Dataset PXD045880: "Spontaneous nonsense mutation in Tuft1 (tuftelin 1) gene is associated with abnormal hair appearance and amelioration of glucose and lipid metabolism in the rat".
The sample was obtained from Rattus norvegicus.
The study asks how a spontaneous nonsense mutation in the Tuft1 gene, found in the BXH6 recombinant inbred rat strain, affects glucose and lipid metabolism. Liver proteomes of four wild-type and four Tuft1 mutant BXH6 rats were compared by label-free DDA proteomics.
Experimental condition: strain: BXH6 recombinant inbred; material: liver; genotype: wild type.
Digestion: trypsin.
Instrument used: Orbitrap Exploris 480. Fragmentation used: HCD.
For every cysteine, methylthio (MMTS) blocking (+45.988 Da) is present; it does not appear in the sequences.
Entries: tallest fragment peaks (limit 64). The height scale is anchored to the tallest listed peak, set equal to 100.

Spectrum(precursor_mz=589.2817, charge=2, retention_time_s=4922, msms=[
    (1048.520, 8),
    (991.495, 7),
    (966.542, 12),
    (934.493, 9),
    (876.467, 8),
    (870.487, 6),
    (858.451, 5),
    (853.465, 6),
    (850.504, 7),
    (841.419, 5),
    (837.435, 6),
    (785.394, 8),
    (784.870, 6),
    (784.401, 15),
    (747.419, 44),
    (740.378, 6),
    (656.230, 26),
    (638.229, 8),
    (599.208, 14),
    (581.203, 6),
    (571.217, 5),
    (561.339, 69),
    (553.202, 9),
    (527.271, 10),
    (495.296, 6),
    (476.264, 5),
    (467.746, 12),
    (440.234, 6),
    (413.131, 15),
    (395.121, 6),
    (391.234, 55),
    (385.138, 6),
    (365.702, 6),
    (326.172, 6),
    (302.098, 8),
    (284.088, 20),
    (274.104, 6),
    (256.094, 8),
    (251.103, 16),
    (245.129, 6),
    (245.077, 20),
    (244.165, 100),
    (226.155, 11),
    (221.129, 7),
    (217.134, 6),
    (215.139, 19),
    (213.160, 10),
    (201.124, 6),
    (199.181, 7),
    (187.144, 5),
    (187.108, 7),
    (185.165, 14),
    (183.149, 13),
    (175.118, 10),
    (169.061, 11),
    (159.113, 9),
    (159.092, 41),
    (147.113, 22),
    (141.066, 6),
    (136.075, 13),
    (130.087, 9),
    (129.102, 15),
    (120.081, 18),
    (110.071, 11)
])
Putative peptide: EGDEWGIFPK, almost certain, 99%
Mods: none
Calculated monoisotopic mass: 1176.5451 Da
Explained intensity: 61%
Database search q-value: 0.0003
Precursor neutral mass: 1176.549 Da
Order not shown by the fragments: E1-G2, G6-I7
Assigned peaks:
m/z 147.113: y1
m/z 244.165: y2
m/z 391.234: y3
m/z 561.339: y5
m/z 747.419: y6
m/z 876.467: y7
m/z 991.495: y8
m/z 302.098: b3
m/z 129.102: y1-H2O
m/z 130.087: y1-NH3
m/z 226.155: y2-H2O
m/z 365.702: y6-NH3^2+
m/z 858.451: y7-H2O
m/z 169.061: b2-H2O
m/z 284.088: b3-H2O
m/z 413.131: b4-H2O
m/z 599.208: b5-H2O
m/z 656.230: b6-H2O
m/z 274.104: a3
m/z 217.134: int(FP-CO)
m/z 245.077: int(DE)
m/z 245.129: int(FP)
m/z 120.081: imm. F
m/z 159.092: imm. W